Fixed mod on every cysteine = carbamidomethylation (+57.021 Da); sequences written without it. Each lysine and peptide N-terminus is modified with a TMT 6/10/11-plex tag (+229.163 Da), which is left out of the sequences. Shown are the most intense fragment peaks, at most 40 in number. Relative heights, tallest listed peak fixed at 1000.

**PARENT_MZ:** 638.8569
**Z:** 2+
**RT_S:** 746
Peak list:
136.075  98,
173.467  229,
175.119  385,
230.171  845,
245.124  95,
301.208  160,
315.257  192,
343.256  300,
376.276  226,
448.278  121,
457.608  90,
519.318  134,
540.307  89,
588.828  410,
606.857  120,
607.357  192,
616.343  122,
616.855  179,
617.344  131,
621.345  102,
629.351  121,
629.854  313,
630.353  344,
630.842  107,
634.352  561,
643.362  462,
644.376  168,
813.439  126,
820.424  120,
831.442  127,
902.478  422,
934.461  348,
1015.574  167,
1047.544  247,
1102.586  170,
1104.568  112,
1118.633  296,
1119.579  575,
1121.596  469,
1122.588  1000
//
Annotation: y1 +R 175.119; y6 634.352; y8 +AD 820.424; y9 +N 934.461; b1 +L 343.256; b4 +NAD 643.362; b6 +ST 831.442; b7 +A 902.478; b9 +IS 1102.586; y2-NH3 245.124; y6-H2O 616.343; b6-H2O 813.439; a1 315.257; parent-H2O++ 629.854; tag ion 230.171; parent-H2O++ 13C 630.353
Call: LNADSTAISR
Probability: 0.99
Not ruled out: none found
Mods: only the fixed ones
Monoisotopic mass: 1275.6986 Da
Backbone bonds with an ion: 6 of 9
Protein: 4a-hydroxytetrahydrobiopterin dehydratase (CHLRE_04g223800v5, A0A2K3DUF5)
Species: Chlamydomonas reinhardtii
Measured neutral mass: 1275.699 Da
Stretches of unproven order: A3-D4, S5-T6, I8-S9

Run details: The sample analysed here came from Chlamydomonas reinhardtii. Conditions of this sample: material: extracellular vesicles from culture medium. The proteins had been digested by trypsin. The instrument in this experiment was Orbitrap Fusion; ions were fragmented by HCD.